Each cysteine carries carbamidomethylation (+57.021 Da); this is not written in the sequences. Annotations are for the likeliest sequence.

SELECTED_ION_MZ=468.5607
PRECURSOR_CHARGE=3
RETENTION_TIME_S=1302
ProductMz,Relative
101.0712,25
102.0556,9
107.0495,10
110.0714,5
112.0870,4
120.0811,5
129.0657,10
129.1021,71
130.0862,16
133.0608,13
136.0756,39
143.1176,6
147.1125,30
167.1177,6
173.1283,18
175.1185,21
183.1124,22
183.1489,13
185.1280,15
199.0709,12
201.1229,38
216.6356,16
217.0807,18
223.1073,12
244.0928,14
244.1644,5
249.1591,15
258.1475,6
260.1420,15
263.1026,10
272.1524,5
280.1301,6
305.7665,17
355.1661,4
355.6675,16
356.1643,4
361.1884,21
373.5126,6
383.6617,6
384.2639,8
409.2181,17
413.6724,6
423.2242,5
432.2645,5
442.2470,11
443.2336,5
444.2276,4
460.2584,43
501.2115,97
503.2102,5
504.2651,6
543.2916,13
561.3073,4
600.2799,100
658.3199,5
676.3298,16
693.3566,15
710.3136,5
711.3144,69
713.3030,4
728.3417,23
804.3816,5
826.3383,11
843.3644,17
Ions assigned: y1 at 147.1125 | y2 at 244.1644 | y4 at 501.2115 | y5 at 600.2799 | y6 at 728.3417 | y7 at 843.3644 | b2 at 260.1420 | b3 at 361.1884 | b4 at 460.2584 | b5 at 561.3073 | b6 at 676.3298 | b7 at 804.3816 | y1-H2O at 129.1021 | y1-NH3 at 130.0862 | y6-NH3 at 711.3144 | y6-NH3²⁺ at 356.1643 | y7-NH3 at 826.3383 | y7-NH3²⁺ at 413.6724 | b4-H2O at 442.2470 | b4-NH3 at 443.2336 | b5-H2O at 543.2916 | b5-H2O²⁺ at 272.1524 | b6-H2O at 658.3199 | a4 at 432.2645 | int TV-CO at 173.1283 | int TV-H2O at 183.1124 | int TD-H2O at 199.0709 | int TV at 201.1229 | int TD at 217.0807 | int DQ at 244.0928 | immonium Q at 101.0712
Assignment: KMTVTDQVN[Ammonia-loss]CPK - moderate, 75%
Observed mass: 1402.660 Da

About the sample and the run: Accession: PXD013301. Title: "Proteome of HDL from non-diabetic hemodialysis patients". Organism: Homo sapiens. The study characterises the protein composition of HDL particles isolated from plasma of non-diabetic hemodialysis patients and compares it with HDL from healthy potential kidney donors. Label-free quantification identifies HDL proteins that are more or less abundant in hemodialysis patients. Digest: trypsin. The measurements were made on Q Exactive.